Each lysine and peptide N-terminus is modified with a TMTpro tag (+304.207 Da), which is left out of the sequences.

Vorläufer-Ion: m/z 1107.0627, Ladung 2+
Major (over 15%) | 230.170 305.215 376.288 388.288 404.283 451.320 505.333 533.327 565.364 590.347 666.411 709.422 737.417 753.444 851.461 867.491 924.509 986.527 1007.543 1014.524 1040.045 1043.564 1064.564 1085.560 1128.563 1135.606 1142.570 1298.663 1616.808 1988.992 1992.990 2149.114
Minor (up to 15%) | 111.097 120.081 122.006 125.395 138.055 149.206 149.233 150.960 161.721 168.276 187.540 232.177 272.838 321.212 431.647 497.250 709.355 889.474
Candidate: VEGFNYAGM[+15.9949]GNSTNK (very high, 99%)
PTMs: oxidation on M9
Elemental formula: C83[13C]14H151N21[15N]4O31S
Calculated mass: 2212.1080 Da
Share of listed intensity explained: 70%
Bond coverage: 13 of 14
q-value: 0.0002
Protein: ATP-dependent RNA helicase A (Dhx9, O70133)
Location: 40-54
Protein's organism: Mus musculus
Measured neutral mass: 2212.111 Da
Ions assigned: 451.320 y1 | 565.364 y2 | 666.411 y3 | 753.444 y4 | 867.491 y5 | 924.509 y6 | 1128.563 y8 | 404.283 b1 | 533.327 b2 | 590.347 b3 | 737.417 b4 | 851.461 b5 | 1014.524 b6 | 1085.560 b7 | 1007.543 y7-64 | 1064.564 y8-64 | 1135.606 y9-64 | 1298.663 y10-64 | 1616.808 y13-64 | 376.288 a1 | 505.333 a2 | 709.422 a4 | 986.527 a6 | 120.081 imm. F | 305.215 tag ion

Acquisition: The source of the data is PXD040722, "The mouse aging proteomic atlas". Organism of origin: Mus musculus. Experimental condition: strain: C57BL/6J; genotype: wild type; mixed in run: ages 6, 15, 24 and 30 months. Protease for the digest: trypsin. Which instrument? Orbitrap Fusion Lumos.